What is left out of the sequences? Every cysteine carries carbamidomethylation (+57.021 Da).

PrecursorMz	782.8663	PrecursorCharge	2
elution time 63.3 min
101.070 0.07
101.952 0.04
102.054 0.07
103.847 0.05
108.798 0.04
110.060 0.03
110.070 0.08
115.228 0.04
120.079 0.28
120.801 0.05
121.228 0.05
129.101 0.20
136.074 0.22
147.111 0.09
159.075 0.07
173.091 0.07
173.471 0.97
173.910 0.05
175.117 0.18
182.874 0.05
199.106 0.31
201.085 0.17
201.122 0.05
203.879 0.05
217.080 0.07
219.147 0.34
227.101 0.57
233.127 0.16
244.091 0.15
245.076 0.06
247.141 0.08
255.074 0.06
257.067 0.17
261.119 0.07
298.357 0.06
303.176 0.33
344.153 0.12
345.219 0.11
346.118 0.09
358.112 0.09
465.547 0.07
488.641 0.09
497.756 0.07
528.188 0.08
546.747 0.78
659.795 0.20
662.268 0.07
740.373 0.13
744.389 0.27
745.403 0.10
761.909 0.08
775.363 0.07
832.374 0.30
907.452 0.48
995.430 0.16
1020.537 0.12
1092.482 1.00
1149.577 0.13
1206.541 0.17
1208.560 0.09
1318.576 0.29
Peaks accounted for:
101.070: imm. Q
102.054: imm. E
120.079: imm. F
136.074: imm. Y
175.117: y1
199.106: internal PE-CO
217.080: internal ED-CO
219.147: a2
227.101: internal PE
233.127: internal PY-CO
244.091: internal DQ
245.076: internal ED
247.141: b2
261.119: internal PY
303.176: y2
546.747: y9²⁺
659.795: y11²⁺
662.268: y5
775.363: y6
832.374: y7
995.430: y8
1092.482: y9
1318.576: y11
Best hit: FVPEPYGLEDDQR (firm)
Modified residues: none; Theoretical neutral mass: 1563.7205 Da; Matched intensity: 55%; Bond coverage: 8 of 12; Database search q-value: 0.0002; Neutral mass: 1563.718 Da; Order not shown by the fragments: F1-V2, P3-E4, E9-D11

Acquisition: In terms of species, the sample is from Labeo rohita. Recorded for this sample: material: intestine tissue; treatment: vehicle (PBS injection); time: 48 hours post infection. The protease here was trypsin. Fragmentation by HCD; spectra measured on Orbitrap Fusion.